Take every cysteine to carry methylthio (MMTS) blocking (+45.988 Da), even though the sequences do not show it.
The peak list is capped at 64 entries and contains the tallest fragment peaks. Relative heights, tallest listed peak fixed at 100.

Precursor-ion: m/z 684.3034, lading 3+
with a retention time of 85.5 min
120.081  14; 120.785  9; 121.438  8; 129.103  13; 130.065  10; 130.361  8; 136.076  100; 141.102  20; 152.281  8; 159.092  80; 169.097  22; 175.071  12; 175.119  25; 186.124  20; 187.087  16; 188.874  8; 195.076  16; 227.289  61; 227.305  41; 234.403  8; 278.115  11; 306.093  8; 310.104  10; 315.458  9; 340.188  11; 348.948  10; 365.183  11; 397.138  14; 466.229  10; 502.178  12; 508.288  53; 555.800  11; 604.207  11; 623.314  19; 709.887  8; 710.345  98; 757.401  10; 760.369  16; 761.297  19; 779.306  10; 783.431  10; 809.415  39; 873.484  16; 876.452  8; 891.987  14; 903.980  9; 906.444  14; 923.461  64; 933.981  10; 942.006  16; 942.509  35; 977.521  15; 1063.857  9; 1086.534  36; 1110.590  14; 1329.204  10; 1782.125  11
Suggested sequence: ETDSSSTAWYNVSDAYVR
Probability correct: 0.90
Formula: C88H127N23O34
Calculated mass: 2049.8916 Da
Mass error: -1.6 ppm
Intensity explained: 46%
Measured neutral mass: 2049.888 Da
Annotated peaks:
120.081  14 unknown; 120.785  9 unknown; 121.438  8 unknown; 129.103  13 unknown; 130.065  10 unknown; 130.361  8 unknown; 136.076  100 imm. Y; 141.102  20 unknown; 152.281  8 unknown; 159.092  80 imm. W; 169.097  22 unknown; 175.071  12 internal SS; 175.119  25 y1; 186.124  20 unknown; 187.087  16 unknown; 188.874  8 unknown; 195.076  16 unknown; 227.289  61 unknown; 227.305  41 unknown; 234.403  8 unknown; 278.115  11 internal YN; 306.093  8 unknown; 310.104  10 unknown; 315.458  9 unknown; 340.188  11 unknown; 348.948  10 unknown; 365.183  11 unknown; 397.138  14 unknown; 466.229  10 unknown; 502.178  12 b5-H2O; 508.288  53 y4; 555.800  11 unknown; 604.207  11 unknown; 623.314  19 y5; 709.887  8 unknown; 710.345  98 y6; 757.401  10 unknown; 760.369  16 unknown; 761.297  19 b8-H2O; 779.306  10 b8; 783.431  10 unknown; 809.415  39 y7; 873.484  16 unknown; 876.452  8 unknown; 891.987  14 unknown; 903.980  9 unknown; 906.444  14 unknown; 923.461  64 y8; 933.981  10 unknown; 942.006  16 unknown; 942.509  35 unknown; 977.521  15 unknown; 1063.857  9 unknown; 1086.534  36 unknown; 1110.590  14 unknown; 1329.204  10 unknown; 1782.125  11 unknown

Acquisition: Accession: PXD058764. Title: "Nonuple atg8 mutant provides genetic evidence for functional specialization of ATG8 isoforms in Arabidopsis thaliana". This one is from Arabidopsis thaliana. Sample conditions: strain: Col-0; material: seedlings, 7-day-old; extract: streptavidin pull-down of biotinylated proteins, on-bead trypsin digest. Digestion of the proteins employed trypsin. Instrument and fragmentation method: Orbitrap Exploris 480, HCD.